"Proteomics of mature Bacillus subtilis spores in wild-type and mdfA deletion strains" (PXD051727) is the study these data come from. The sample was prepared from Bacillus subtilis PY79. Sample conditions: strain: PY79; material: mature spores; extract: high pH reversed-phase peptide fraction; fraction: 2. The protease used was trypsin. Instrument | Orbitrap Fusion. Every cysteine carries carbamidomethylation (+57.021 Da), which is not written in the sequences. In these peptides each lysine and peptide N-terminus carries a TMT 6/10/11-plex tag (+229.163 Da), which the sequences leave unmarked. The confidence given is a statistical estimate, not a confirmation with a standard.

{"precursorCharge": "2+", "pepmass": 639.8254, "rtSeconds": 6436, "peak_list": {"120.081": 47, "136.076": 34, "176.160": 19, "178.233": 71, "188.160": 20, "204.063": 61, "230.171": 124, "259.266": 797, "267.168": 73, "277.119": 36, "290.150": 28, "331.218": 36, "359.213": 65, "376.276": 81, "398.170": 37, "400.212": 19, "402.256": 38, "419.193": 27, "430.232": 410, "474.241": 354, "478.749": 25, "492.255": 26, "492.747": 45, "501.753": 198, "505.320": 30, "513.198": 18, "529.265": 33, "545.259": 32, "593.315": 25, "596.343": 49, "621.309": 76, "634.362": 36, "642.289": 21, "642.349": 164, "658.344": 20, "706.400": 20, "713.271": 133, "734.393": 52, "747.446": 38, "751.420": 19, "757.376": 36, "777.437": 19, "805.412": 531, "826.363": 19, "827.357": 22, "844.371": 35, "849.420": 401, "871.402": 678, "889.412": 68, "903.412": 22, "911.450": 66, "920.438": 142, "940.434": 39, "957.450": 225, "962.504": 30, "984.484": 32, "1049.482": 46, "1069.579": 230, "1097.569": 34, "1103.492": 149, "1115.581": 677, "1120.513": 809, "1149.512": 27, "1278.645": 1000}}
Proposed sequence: EDFLDLIY, carrying a sodium ion in place of a proton (+21.982 Da) at an undetermined site, probability 90%
Species: Bacillus subtilis
Labelled peaks:
* 1278.645 = precursor
* 871.402 = b5
* 805.412 = y6
* 474.241 = b2
* 1069.579 = a7
* 920.438 = y7
* 230.171 = whole tag
* 621.309 = b3
* 359.213 = b1
* 734.393 = b4
* 120.081 = imm F
* 398.170 = int(FLD(+21.98))
* 331.218 = a1
* 136.076 = imm Y
* 1097.569 = b7
* 984.484 = b6
* 545.259 = y4
* 593.315 = a3
* 706.400 = a4
* 658.344 = y5
* 513.198 = int(DFLD(+21.98))